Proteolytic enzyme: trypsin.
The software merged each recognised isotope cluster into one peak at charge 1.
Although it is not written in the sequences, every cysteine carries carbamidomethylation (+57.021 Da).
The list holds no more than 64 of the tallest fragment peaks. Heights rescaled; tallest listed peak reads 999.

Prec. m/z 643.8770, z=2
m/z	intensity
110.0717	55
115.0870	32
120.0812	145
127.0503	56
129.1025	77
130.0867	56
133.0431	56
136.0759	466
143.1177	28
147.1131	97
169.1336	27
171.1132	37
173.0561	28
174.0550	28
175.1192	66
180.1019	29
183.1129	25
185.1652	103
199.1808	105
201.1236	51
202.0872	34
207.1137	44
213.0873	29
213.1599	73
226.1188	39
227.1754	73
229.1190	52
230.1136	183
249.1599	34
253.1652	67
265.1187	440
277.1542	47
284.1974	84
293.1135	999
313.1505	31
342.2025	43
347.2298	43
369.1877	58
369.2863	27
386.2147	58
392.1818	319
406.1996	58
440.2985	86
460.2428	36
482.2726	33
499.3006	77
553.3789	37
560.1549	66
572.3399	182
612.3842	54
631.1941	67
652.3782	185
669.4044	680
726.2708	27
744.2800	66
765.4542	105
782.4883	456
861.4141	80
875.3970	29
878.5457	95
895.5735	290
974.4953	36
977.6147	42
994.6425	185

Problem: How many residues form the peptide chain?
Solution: The peptide is 11 residues long.

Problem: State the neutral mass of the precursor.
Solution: Applying (m/z − 1.00728) × 2 yields 1285.739 Da.

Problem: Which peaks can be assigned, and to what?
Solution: 230.1136 y(2) +PN | 386.2147 y(3) +R | 499.3006 y(4) +L | 612.3842 y(5) +L | 669.4044 y(6) +G | 782.4883 y(7) +L | 895.5735 y(8) +L | 994.6425 y(9) +V | 293.1135 b(2) +YE | 392.1818 b(3) +V | 213.0873 y(2)-NH3 | 369.1877 y(3)-NH3 | 482.2726 y(4)-NH3 | 652.3782 y(6)-NH3 | 878.5457 y(8)-NH3 | 977.6147 y(9)-NH3 | 265.1187 a(2) | 143.1177 internal-LG-CO | 171.1132 internal-LG | 185.1652 internal-VL-CO | 199.1808 internal-LL-CO | 201.1236 internal-EV-CO | 213.1599 internal-VL | 227.1754 internal-LL | 229.1190 internal-EV | 284.1974 internal-LLG | 342.2025 internal-EVL | 440.2985 internal-GLLR | 136.0759 Imm-Y

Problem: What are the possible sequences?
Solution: YEVLLGLLRPN, probability 99%